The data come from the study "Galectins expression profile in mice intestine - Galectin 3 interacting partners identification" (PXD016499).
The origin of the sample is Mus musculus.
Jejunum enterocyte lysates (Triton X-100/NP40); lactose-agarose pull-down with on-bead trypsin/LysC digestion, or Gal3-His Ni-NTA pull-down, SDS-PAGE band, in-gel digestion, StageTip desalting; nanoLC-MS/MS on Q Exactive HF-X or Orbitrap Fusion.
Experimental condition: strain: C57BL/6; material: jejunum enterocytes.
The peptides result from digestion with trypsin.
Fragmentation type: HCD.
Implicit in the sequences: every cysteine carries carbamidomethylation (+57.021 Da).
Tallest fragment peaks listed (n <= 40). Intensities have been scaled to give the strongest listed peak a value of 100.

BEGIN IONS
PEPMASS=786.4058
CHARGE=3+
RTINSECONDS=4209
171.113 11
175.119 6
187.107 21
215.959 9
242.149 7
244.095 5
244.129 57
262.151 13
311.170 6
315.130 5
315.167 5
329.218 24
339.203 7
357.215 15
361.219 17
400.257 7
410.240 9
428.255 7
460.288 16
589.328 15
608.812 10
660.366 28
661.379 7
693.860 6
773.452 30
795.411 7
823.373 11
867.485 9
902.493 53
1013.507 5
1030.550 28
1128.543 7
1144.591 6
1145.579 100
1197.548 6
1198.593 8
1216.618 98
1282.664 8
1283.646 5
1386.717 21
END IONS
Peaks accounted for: 175.119 (y1), 311.170 (b3-H2O), 795.411 (y7), 1282.664 (y12)
Peptide call: KEADNPGILHPFGSVPFGYGVR
Chance of being right: 0.60
Next best: other (confidence 0.40)
Another precursor seems to contribute: SVGLANQELAEVVSR (2+), giving 187.107 (b2), 244.129 (b3), 262.151 (y2), 357.215 (b4), 361.219 (y3), 460.288 (y4), 589.328 (y5), 660.366 (y6), 773.452 (y7), 902.493 (y8), 1030.550 (y9), 1144.591 (y10)